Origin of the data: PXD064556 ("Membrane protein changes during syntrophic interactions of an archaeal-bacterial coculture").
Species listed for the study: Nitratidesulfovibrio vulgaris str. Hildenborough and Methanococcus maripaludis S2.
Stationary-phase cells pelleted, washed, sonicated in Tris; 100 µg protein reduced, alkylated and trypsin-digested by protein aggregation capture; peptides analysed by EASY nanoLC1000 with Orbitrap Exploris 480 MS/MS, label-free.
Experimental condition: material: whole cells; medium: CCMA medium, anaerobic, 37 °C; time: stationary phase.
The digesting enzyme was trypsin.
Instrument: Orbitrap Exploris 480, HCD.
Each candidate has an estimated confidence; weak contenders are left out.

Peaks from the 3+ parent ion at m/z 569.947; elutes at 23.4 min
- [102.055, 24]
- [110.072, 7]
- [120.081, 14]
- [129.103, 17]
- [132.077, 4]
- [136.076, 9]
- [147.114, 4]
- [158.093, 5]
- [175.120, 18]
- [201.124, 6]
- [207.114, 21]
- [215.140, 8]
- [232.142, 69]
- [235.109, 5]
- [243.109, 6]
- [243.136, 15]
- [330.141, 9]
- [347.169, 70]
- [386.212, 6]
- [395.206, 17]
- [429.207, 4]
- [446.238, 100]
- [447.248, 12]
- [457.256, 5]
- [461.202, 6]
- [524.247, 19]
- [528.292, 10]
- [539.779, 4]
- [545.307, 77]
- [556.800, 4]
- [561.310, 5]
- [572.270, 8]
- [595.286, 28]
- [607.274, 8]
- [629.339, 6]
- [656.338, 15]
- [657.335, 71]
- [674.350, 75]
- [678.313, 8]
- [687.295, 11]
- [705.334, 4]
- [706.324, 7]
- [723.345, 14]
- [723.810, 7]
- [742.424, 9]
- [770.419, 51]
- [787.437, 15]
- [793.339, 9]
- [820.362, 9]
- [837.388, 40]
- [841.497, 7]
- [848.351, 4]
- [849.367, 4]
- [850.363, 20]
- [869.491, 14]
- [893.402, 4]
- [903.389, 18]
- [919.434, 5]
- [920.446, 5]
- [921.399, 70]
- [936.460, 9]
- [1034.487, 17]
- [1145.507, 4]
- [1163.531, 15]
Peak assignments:
y1 147.11
y7 674.35
y8 787.44
b9 921.40
b10 1034.49
y1-H2O 129.10
y2-NH3 201.12
y7-H2O 656.34
b9-H2O 903.39
a9 893.40
imm(E) 102.06
imm(F) 120.08
Top hit: SGSEQFVADLAAAENAK - 60%
Observed mass: 1706.819 Da